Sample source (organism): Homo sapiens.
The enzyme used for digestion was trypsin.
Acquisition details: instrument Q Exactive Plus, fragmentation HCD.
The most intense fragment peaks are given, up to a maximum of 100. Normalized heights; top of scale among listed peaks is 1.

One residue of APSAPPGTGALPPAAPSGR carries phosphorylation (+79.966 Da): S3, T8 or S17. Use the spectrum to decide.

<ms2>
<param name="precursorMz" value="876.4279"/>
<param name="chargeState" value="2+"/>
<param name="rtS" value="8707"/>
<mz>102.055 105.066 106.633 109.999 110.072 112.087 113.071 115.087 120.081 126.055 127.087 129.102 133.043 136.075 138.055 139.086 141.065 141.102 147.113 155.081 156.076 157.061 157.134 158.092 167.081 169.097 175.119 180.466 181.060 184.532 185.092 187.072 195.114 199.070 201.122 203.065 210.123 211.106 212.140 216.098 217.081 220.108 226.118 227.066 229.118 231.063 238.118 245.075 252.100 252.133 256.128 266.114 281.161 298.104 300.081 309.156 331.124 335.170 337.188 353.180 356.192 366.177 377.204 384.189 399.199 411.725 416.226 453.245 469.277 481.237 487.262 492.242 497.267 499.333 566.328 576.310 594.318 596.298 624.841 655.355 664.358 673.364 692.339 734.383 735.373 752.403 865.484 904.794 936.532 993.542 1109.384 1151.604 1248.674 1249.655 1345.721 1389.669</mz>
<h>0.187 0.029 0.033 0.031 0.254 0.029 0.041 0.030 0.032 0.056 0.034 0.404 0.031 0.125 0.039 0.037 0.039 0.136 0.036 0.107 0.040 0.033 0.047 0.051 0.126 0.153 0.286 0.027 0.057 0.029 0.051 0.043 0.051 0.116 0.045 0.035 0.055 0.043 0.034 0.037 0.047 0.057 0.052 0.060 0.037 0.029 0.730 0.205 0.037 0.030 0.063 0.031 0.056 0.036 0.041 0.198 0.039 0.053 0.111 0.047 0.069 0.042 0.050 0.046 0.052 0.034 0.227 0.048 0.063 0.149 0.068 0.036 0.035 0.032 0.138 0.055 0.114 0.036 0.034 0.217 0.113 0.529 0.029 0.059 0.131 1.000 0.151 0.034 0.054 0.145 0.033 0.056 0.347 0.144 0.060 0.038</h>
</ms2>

S3, not T8, is consistent with y15(2+) at 673.364, y14 at 1248.674 and y15 at 1345.721. S3 accounts for y15(2+) at 673.364, y8 at 752.403 and y14 at 1248.674, which S17 cannot do. It is on S3, making the peptide APS[Phospho]APPGTGALPPAAPSGR.

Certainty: very high
Matched peaks: 752.403 y8, 238.118 b3-H3PO4, 673.364 y15(2+), 1248.674 y14, 175.119 y1, 416.226 y4, 655.355 y7, 309.156 b4-H3PO4, 169.097 b2, 865.484 y9, 481.237 int PPGTGA, 993.542 y11, 141.102 a2, 735.373 y8-NH3, 167.081 int PS-H2O, 664.358 y15-H2O(2+), 337.188 int PPAA, 155.081 int PG, 487.262 y5, 256.128 int PGT, 1345.721 y15, 734.383 y8-H2O, 1151.604 y13, 576.310 y13(2+), 936.532 y10, 399.199 y4-NH3, 185.092 int PS, 158.092 y1-NH3, 195.114 int PP, 353.180 int PPGT, 384.189 int PGTGA, 216.098 int GTG, 624.841 y14(2+), 127.087 int PG-CO, 252.133 int PPG, 112.087 imm. R-NH3